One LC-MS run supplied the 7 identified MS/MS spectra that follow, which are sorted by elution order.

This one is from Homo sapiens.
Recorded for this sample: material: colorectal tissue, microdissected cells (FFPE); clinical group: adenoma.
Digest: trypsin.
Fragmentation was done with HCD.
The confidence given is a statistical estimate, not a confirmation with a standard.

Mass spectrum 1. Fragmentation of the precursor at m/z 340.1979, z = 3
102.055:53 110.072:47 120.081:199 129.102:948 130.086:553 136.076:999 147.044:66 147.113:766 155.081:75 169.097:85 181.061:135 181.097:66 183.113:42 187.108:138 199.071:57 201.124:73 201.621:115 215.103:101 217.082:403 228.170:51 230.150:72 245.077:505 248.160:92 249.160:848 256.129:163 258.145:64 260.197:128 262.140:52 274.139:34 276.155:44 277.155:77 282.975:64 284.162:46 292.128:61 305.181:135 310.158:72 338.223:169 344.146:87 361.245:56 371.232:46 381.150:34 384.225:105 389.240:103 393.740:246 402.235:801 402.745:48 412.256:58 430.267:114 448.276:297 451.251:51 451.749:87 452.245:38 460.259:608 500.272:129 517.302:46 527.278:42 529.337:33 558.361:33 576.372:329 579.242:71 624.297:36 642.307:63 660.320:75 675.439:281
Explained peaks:
m/z 102.06: imm. E
m/z 129.10: y1-H2O
m/z 130.09: y1-NH3
m/z 147.11: y1
m/z 187.11: a2
m/z 215.10: b2
m/z 260.20: y2
m/z 277.16: b5-H2O 2+
m/z 338.22: y6 2+
m/z 344.15: b3
m/z 361.25: y3
m/z 393.74: y7-H2O 2+
m/z 402.75: y7 2+
m/z 430.27: y4-H2O
m/z 448.28: y4
m/z 451.25: y8-H2O 2+
m/z 451.75: y8-NH3 2+
m/z 460.26: y8 2+
m/z 558.36: y5-H2O
m/z 576.37: y5
m/z 675.44: y6
Shortlist:
  VDEVKSTIK: almost certain
Monoisotopic mass: 1017.5706 Da; Precursor error: +1.2 ppm; Taxon: Homo sapiens; Measured neutral mass: 1017.572 Da

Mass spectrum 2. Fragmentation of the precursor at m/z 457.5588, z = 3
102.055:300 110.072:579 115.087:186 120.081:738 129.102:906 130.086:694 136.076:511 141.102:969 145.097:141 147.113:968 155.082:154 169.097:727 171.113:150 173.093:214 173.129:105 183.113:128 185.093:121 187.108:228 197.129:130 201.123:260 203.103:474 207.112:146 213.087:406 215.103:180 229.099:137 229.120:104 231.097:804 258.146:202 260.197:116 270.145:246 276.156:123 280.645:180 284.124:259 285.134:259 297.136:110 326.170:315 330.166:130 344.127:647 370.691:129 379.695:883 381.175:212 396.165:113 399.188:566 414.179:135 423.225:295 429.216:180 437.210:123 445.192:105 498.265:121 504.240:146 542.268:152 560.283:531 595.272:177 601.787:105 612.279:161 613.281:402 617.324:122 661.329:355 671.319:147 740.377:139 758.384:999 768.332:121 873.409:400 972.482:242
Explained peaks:
m/z 102.06: imm. E
m/z 110.07: imm. H
m/z 120.08: imm. F
m/z 129.10: y1-H2O
m/z 130.09: y1-NH3
m/z 141.10: a2
m/z 145.10: int AT-CO
m/z 147.11: y1
m/z 155.08: int AT-H2O
m/z 169.10: b2
m/z 173.09: int AT
m/z 185.09: int DP-CO
m/z 187.11: int VD-CO
m/z 201.12: int EV-CO
m/z 203.10: int TE-CO
m/z 213.09: int DP
m/z 215.10: int VD
m/z 229.12: int EV
m/z 231.10: int TE
m/z 258.15: y2-H2O
m/z 270.15: b3
m/z 276.16: y2
m/z 280.65: y4 2+
m/z 285.13: int HF
m/z 330.17: int TEV
m/z 370.69: y6-H2O 2+
m/z 379.70: y6 2+
m/z 381.18: b4-H2O
m/z 396.17: int HFE-H2O
m/z 399.19: b4
m/z 414.18: int HFE
m/z 423.23: y3
m/z 437.21: y7 2+
m/z 445.19: int TEVD
m/z 542.27: y4-H2O
m/z 560.28: y4
m/z 595.27: b6-H2O
m/z 601.79: y10 2+
m/z 612.28: int PTHFE
m/z 613.28: b6
m/z 661.33: y5
m/z 740.38: y6-H2O
m/z 758.38: y6
m/z 873.41: y7
m/z 972.48: y8
Shortlist:
  PATEVDPTHFEK: almost certain
Monoisotopic mass: 1369.6514 Da; Precursor error: +2.3 ppm; Taxon: Homo sapiens; Measured neutral mass: 1369.655 Da

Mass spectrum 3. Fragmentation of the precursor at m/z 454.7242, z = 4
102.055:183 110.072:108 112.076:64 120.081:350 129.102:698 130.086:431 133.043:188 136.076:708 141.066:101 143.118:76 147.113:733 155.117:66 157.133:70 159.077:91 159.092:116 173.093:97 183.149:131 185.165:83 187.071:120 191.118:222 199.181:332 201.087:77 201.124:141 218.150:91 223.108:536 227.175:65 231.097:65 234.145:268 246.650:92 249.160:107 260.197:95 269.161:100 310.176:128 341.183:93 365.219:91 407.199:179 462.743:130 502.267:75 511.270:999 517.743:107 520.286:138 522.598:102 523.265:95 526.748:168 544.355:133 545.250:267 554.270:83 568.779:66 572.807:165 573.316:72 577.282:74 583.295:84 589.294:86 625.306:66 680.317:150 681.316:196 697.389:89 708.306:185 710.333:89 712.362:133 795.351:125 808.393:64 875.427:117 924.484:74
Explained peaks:
m/z 102.06: imm. E
m/z 129.10: y1-H2O
m/z 130.09: y1-NH3
m/z 133.04: imm. C(cam)
m/z 136.08: imm. Y
m/z 147.11: y1
m/z 223.11: a2
m/z 310.18: y2
m/z 341.18: y8 3+
m/z 407.20: b3
m/z 462.74: y7 2+
m/z 502.27: b4-H2O
m/z 511.27: y8 2+
m/z 520.29: b4
m/z 522.60: y12 3+
m/z 545.25: int RLC(cam)D
m/z 568.78: y9 2+
m/z 680.32: b5
m/z 712.36: int PSEREL
m/z 795.35: b6
m/z 924.48: y7
Shortlist:
  SYRLC(cam)DPSERELYK: almost certain
Monoisotopic mass: 1814.8621 Da; Precursor error: +3.1 ppm; Taxon: Homo sapiens; Measured neutral mass: 1814.868 Da

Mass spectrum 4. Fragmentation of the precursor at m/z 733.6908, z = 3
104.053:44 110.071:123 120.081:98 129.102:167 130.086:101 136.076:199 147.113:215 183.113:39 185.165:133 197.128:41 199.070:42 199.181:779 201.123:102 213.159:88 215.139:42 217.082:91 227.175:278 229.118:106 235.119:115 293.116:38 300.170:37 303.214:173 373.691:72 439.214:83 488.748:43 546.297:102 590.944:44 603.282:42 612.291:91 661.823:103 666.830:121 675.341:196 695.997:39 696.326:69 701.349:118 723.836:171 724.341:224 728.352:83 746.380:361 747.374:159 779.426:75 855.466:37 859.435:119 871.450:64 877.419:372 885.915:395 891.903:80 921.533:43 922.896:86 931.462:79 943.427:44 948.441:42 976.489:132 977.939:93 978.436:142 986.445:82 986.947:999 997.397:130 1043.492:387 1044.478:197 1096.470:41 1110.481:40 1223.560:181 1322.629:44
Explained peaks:
m/z 104.05: imm. M
m/z 129.10: y1-H2O
m/z 130.09: y1-NH3
m/z 136.08: imm. Y
m/z 147.11: y1
m/z 183.11: int LS-H2O
m/z 199.18: a2
m/z 201.12: int LS
m/z 227.18: b2
m/z 229.12: int EV
m/z 293.12: int YE
m/z 303.21: y2
m/z 373.69: y6 2+
m/z 439.21: y7 2+
m/z 488.75: y8 2+
m/z 546.30: y4
m/z 603.28: b10-H2O 2+
m/z 612.29: b10 2+
m/z 661.82: b11 2+
m/z 675.34: y5
m/z 696.00: y17 3+
m/z 696.33: y17 3+ isotope
m/z 746.38: y6
m/z 877.42: y7
m/z 885.92: y14 2+
m/z 931.46: b8
m/z 943.43: y15 2+
m/z 976.49: y8
m/z 977.94: y16-H2O 2+
m/z 978.44: y16-NH3 2+
m/z 986.95: y16 2+
m/z 1043.49: y17 2+
m/z 1223.56: b10
m/z 1322.63: b11
Shortlist:
  ILSDMRSQYEVMAEQN(deam)RK: highly likely
  ILSDMRSQYEVMAEQ(deam)NRK: less likely
Monoisotopic mass: 2198.0460 Da; Precursor error: +2.1 ppm; Taxon: Homo sapiens; Measured neutral mass: 2198.051 Da

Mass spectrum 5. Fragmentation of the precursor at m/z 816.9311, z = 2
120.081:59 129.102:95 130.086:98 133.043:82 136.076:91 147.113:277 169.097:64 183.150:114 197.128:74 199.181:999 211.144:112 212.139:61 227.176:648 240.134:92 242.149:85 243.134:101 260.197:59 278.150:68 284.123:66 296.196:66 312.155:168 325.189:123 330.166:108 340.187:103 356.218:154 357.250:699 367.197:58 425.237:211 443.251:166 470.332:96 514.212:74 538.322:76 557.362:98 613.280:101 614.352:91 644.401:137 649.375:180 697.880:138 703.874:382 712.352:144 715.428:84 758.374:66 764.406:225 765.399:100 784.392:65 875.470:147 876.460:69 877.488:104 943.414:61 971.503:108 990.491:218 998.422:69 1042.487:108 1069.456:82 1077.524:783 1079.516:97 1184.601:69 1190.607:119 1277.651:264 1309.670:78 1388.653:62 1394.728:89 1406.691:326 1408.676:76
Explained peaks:
m/z 129.10: y1-H2O
m/z 130.09: y1-NH3
m/z 133.04: imm. C(cam)
m/z 147.11: y1
m/z 183.15: int LP-CO
m/z 199.18: a2
m/z 211.14: int LP
m/z 227.18: b2
m/z 243.13: int IE
m/z 260.20: y2
m/z 312.16: int IES-H2O
m/z 330.17: int IES
m/z 356.22: b3
m/z 357.25: y3
m/z 425.24: b4-H2O
m/z 443.25: b4
m/z 470.33: y4
m/z 538.32: b5-H2O
m/z 557.36: y5
m/z 644.40: y6
m/z 715.43: y7
m/z 875.47: y8
m/z 990.49: y9
m/z 1077.52: y10
m/z 1190.61: y11
m/z 1277.65: y12
m/z 1406.69: y13
Shortlist:
  LIESLSDC(cam)ASSLPIK: almost certain
Monoisotopic mass: 1631.8440 Da; Precursor error: +2.2 ppm; Taxon: Homo sapiens; Measured neutral mass: 1631.848 Da

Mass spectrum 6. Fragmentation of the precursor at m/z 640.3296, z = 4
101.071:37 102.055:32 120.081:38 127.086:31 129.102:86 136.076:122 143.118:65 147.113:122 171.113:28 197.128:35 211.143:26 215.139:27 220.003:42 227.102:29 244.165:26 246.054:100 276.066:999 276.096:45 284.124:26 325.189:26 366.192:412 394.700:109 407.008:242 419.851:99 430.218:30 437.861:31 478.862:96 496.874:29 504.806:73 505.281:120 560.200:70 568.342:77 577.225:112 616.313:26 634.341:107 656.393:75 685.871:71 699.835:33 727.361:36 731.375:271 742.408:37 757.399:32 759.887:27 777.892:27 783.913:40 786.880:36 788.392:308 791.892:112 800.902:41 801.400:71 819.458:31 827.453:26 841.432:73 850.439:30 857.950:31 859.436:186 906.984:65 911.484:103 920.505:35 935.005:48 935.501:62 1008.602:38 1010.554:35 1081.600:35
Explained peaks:
m/z 101.07: a1
m/z 102.06: imm. E
m/z 129.10: y1-H2O
m/z 147.11: y1
m/z 284.12: int GPE
m/z 325.19: int VAGP
m/z 366.19: y6 2+
m/z 394.70: y7 2+
m/z 430.22: y8 2+
m/z 505.28: y4
m/z 560.20: b5-NH3
m/z 577.23: b5
m/z 616.31: y5-H2O
m/z 699.84: b13-H2O 2+
m/z 731.38: y6
m/z 788.39: y7
m/z 791.89: b15-H2O 2+
m/z 800.90: b15 2+
m/z 801.40: b15 2+ isotope
m/z 841.43: y8-H2O
m/z 850.44: b16 2+
m/z 857.95: y16 2+
m/z 859.44: y8
m/z 935.01: y18 2+
m/z 935.50: y18 2+ isotope
Shortlist:
  QM(ox)TEAIGPSTIRDLAVAGPEMQVK: highly likely
Monoisotopic mass: 2557.2880 Da; Precursor error: +0.5 ppm; Taxon: Homo sapiens; Measured neutral mass: 2557.289 Da

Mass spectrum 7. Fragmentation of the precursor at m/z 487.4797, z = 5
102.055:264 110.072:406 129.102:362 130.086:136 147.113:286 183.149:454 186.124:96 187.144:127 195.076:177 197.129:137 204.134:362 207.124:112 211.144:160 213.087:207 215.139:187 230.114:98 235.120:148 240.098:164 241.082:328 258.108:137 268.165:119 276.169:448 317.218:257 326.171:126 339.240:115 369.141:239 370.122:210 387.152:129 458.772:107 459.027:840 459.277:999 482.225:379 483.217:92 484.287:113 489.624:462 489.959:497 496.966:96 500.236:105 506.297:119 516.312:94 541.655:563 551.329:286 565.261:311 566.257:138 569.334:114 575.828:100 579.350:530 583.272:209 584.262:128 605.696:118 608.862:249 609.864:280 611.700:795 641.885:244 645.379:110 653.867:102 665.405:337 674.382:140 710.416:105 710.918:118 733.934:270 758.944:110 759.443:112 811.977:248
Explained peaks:
m/z 102.06: imm. E
m/z 110.07: imm. H
m/z 129.10: y1-H2O
m/z 130.09: y1-NH3
m/z 147.11: y1
m/z 183.15: int PL-CO
m/z 186.12: y2-H2O
m/z 187.14: int LT-CO
m/z 197.13: int PV
m/z 204.13: y2
m/z 207.12: int PH-CO
m/z 211.14: int PL
m/z 215.14: int LT
m/z 230.11: a2
m/z 235.12: int PH
m/z 240.10: b2-H2O
m/z 241.08: b2-NH3
m/z 258.11: b2
m/z 268.17: int PLG
m/z 276.17: y5 2+
m/z 317.22: y3
m/z 326.17: int PVE
m/z 369.14: b3-H2O
m/z 370.12: b3-NH3
m/z 387.15: b3
m/z 482.23: b4-H2O
m/z 489.62: y13 3+
m/z 489.96: y13 3+ isotope
m/z 500.24: b4
m/z 541.66: y15 3+
m/z 551.33: y5
m/z 579.35: y16 3+
m/z 583.27: b5-H2O
m/z 584.26: b5-NH3
m/z 608.86: y11 2+
m/z 611.70: y17 3+
m/z 645.38: y18 3+
m/z 665.41: y12 2+
m/z 733.93: y13 2+
m/z 811.98: y15 2+
Shortlist:
  QEELTPLGVHLARLPVEPHIGK: almost certain
Monoisotopic mass: 2432.3540 Da; Precursor error: +3.3 ppm; Taxon: Homo sapiens; Measured neutral mass: 2432.362 Da